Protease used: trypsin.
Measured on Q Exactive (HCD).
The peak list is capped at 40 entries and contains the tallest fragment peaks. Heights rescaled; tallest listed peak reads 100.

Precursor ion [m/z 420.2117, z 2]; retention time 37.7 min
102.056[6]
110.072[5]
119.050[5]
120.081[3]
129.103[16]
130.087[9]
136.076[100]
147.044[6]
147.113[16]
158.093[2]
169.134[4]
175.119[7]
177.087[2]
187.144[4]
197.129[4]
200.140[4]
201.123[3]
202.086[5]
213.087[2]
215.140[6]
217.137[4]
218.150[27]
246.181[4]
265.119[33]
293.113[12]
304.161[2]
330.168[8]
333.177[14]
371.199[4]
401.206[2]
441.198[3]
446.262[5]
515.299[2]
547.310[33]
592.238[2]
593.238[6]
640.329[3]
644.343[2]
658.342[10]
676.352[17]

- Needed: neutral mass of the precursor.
  Result 838.409 Da; calc: (m/z − 1.00728) × 2.

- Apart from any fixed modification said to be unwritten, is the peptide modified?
  No modifications to list.

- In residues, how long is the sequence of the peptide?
  A total of 7 residues.

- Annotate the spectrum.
  147.11 y_1, 218.15 y_2, 333.18 y_3, 446.26 y_4, 547.31 y_5, 676.35 y_6, 293.11 b_2, 129.10 y_1-H2O, 130.09 y_1-NH3, 200.14 y_2-H2O, 201.12 y_2-NH3, 658.34 y_6-H2O, 330.17 y_6-NH3++, 265.12 a_2, 187.14 int(TL-CO), 197.13 int(TL-H2O), 215.14 int(TL), 401.21 int(TLDA), 102.06 E immonium, 136.08 Y immonium

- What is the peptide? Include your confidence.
  YETLDAK
Chance of being right: 0.95

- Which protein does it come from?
  ATP-dependent zinc metalloprotease YME1L1 (YME1L1, Q96TA2, Homo sapiens), residues 753 to 759; the same sequence is also encoded elsewhere (other genes: 13).

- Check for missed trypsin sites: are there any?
  None present.

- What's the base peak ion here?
  The annotation at m/z 136.076 is Y immonium, which stands for the immonium ion of tyrosine.

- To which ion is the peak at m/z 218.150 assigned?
  The peak at m/z 218.150 belongs to y_2, i.e. the last 2 residues (AK), charge 1+.